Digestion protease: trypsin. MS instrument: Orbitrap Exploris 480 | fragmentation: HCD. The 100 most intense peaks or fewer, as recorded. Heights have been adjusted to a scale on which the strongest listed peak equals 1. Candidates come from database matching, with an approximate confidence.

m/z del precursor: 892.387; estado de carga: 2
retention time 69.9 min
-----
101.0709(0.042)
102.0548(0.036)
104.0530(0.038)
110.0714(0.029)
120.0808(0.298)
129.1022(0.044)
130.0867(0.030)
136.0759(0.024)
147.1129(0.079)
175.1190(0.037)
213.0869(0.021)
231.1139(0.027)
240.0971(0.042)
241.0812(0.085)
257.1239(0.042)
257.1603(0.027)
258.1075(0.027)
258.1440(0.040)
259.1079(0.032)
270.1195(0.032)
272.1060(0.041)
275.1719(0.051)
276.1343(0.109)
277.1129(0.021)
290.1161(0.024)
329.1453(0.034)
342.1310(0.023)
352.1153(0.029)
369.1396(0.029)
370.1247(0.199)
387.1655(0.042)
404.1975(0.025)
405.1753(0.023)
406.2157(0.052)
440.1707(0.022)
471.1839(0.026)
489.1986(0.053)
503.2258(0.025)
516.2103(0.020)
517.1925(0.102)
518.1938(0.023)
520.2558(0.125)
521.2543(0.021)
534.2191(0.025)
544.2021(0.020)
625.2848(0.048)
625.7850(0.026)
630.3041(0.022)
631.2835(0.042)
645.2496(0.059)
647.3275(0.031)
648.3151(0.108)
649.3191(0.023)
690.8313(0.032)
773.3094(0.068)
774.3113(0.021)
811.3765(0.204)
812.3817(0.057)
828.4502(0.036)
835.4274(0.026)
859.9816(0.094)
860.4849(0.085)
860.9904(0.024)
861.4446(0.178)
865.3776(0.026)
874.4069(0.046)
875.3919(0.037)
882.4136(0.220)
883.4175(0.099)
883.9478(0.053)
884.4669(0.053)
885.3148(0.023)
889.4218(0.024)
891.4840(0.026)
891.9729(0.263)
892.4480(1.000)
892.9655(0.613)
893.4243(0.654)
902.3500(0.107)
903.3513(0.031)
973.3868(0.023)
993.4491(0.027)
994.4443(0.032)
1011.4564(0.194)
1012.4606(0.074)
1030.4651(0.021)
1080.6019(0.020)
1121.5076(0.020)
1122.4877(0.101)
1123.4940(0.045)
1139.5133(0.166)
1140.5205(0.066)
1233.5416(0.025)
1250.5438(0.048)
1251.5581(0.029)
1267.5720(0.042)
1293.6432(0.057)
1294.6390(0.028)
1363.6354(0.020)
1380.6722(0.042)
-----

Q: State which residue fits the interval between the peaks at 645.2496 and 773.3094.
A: The residue matching the gap of 128.0598 is glutamine (Q), residue mass 128.0586.

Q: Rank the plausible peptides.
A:
1. (-17.03)-QEEFQQEAYQNMQK | 0.99

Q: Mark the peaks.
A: Imm-Q at 101.0709; Imm-E at 102.0548; Imm-M at 104.0530; Imm-F at 120.0808; y1-H2O at 129.1022; y1-NH3 at 130.0867; Imm-Y at 136.0759; y1 at 147.1129; a2 at 213.0869; internal QE-H2O at 240.0971; b2 at 241.0812; internal QQ at 257.1239; y2-H2O at 257.1603; internal QE at 258.1075; y2-NH3 at 258.1440; y2 at 275.1719; internal FQ at 276.1343; internal QEA at 329.1453; a3 at 342.1310; b3-H2O at 352.1153; b3 at 370.1247; internal EFQ-H2O at 387.1655; internal EFQ at 405.1753; y3 at 406.2157; a4 at 489.1986; y4-NH3 at 503.2258; b4 at 517.1925; b4 isotope at 518.1938; y4 at 520.2558; y4 isotope at 521.2543; internal EEFQ at 534.2191; y10-H2O 2+ at 625.2848; y10-H2O 2+ isotope at 625.7850; y5-NH3 at 631.2835; b5 at 645.2496; y5 at 648.3151; y5 isotope at 649.3191; b6 at 773.3094; b6 isotope at 774.3113; y6 at 811.3765; y6 isotope at 812.3817; y7 at 882.4136; y7 isotope at 883.4175; b7 at 902.3500; b7 isotope at 903.3513; b8 at 973.3868; y8-H2O at 993.4491; y8-H2O isotope at 994.4443; y8 at 1011.4564; y8 isotope at 1012.4606; y9-H2O at 1121.5076; y9-NH3 at 1122.4877; y9-NH3 isotope at 1123.4940; y9 at 1139.5133; y9 isotope at 1140.5205; y10-NH3 at 1250.5438; y10-NH3 isotope at 1251.5581; y10 at 1267.5720

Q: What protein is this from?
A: OmpH family outer membrane protein (DWX27_18275, A0AAQ0RRN4, Bacteroides intestinalis), residues 96 to 109.

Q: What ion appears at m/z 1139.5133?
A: m/z 1139.5133 is assigned as y9, that is, the last 9 residues (QEAYQNMQK), charge 1+.

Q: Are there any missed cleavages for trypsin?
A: None.

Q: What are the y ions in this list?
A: y1, y2, y3, y4, y5, y6, y7, y8, y9 and y10.